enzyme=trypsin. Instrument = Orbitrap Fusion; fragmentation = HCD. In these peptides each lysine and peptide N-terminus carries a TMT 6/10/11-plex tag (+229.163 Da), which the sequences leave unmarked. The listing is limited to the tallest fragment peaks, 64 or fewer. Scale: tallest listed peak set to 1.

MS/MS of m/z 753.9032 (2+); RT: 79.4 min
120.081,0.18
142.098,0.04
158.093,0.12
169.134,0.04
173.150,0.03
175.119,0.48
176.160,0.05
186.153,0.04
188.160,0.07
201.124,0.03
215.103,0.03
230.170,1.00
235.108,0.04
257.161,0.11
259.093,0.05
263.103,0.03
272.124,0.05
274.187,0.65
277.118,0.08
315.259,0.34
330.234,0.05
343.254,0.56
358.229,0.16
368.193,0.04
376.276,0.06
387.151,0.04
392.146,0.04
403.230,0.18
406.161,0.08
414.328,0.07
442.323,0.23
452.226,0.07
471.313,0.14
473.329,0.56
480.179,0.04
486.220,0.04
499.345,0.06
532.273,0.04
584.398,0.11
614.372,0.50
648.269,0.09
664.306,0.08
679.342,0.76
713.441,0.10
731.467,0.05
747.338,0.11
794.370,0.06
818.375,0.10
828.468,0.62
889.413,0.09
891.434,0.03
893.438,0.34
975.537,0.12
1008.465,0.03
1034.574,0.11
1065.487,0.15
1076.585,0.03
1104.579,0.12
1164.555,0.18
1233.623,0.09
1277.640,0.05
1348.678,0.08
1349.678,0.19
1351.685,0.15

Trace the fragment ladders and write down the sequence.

The neutral mass of the precursor (m/z 753.9032, 2+) is 1505.792 Da.

y series read C-terminus first; origin at water plus a proton (19.018):
y1 175.119: +156.101 = R
y2 274.187: +99.068 = V
y3 403.230: +129.043 = E
y4 532.273: +129.043 = E
y5 679.342: +147.069 = F
y6 794.370: +115.028 = D
y7 893.438: +99.068 = V
y8 1008.465: +115.027 = D
y9 1065.487: +57.022 = G
y10 1164.555: +99.068 = V
MH+ minus the last y ion: 342.24 = L/I with the terminal +229.16

b-ion ladder, read starting at the N-terminus, from a single proton (1.007):
b1 343.254: +342.247 = L/I with the terminal +229.16
b2 442.323: +99.069 = V
b3 499.345: +57.022 = G
b4 614.372: +115.027 = D
b5 713.441: +99.069 = V
b6 828.468: +115.027 = D
b7 975.537: +147.069 = F
b8 1104.579: +129.042 = E
b9 1233.623: +129.044 = E
Subtract the last b ion from the whole peptide (MH+, less water): 255.17 = tentatively R + V, order unknown

Match = LVGDVDFEEVR, mass (calc.) = 1505.793 Da. The mass differences alone cannot distinguish L from I.

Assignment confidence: near certain, 99%
Labelled peaks: intact tag at 230.170 | y5 at 679.342 | y2 at 274.187 | b6 at 828.468 | b1 at 343.254 | b4 at 614.372 | y1 at 175.119 | a1 at 315.259 | y7 at 893.438 | b2 at 442.323 | imm(F) at 120.081 | y10 at 1164.555 | y3 at 403.230 | y9 at 1065.487 | b8 at 1104.579 | y1-NH3 at 158.093 | b7 at 975.537 | y2-NH3 at 257.161 | b5 at 713.441 | b9 at 1233.623 | int FE at 277.118 | int FEE at 406.161 | a2 at 414.328 | b3 at 499.345 | y6 at 794.370 | int EE at 259.093 | int VGD at 272.124 | int GDVD at 387.151 | y4 at 532.273 | int DFE at 392.146 | int DF-CO at 235.108 | y8 at 1008.465 | int DF at 263.103 | int DV at 215.103 | a8 at 1076.585